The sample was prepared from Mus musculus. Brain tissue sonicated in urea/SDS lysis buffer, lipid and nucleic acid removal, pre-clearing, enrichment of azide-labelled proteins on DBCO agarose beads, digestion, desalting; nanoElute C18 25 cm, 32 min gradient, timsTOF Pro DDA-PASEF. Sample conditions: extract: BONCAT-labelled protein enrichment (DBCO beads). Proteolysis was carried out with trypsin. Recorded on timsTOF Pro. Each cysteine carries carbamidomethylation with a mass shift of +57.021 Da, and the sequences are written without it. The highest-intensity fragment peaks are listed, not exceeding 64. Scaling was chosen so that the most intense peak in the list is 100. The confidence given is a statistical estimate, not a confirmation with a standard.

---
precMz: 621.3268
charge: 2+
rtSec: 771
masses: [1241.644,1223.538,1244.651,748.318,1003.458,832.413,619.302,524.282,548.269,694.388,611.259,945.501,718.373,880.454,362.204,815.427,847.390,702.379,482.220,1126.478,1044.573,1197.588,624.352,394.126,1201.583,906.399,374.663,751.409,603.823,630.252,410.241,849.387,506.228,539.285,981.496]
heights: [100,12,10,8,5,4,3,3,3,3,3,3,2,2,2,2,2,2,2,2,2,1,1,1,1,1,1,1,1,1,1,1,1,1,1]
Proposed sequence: QS[-18.0106]VLNVAGETGGK - good, 90%
Calculated monoisotopic mass: 1240.6412 Da
Backbone bonds with an ion: 9 of 12
Organism: Mus musculus
Explained peaks: [(362.204, "y4"), (548.269, "y6"), (619.302, "y7"), (718.373, "y8"), (832.413, "y9"), (945.501, "y10"), (1044.573, "y11"), (410.241, "b4"), (524.282, "b5"), (694.388, "b7"), (751.409, "b8"), (880.454, "b9"), (981.496, "b10"), (1241.644, "p")]